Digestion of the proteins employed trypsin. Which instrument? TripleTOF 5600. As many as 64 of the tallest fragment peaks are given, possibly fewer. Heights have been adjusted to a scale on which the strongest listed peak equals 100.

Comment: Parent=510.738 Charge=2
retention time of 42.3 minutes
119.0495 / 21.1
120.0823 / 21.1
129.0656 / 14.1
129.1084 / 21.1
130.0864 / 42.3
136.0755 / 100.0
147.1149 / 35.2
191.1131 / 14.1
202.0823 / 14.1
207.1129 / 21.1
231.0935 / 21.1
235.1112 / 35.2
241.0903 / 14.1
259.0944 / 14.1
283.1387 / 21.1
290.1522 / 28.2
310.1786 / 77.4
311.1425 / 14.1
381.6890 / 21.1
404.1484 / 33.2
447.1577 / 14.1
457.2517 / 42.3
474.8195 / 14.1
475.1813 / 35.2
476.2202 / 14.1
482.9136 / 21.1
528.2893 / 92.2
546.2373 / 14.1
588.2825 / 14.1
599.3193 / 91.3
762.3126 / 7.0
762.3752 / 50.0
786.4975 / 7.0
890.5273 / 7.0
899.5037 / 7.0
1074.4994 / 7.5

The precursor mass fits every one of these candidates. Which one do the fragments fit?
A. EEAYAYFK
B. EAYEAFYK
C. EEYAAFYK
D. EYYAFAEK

C
Matches (b and y ions) = 6 for A, 4 for B, 8 for C and 1 for D.

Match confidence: firm
Assignments: 136.0755 (imm(Y)) | 528.2893 (y4) | 599.3193 (y5) | 310.1786 (y2) | 762.3752 (y6) | 130.0864 (y1-NH3) | 457.2517 (y3) | 147.1149 (y1) | 235.1112 (int YA) | 475.1813 (b4-H2O) | 404.1484 (b3-H2O) | 290.1522 (int AAF) | 120.0823 (imm(F)) | 207.1129 (int YA-CO) | 231.0935 (a2) | 381.6890 (y6^2) | 259.0944 (b2) | 311.1425 (int FY)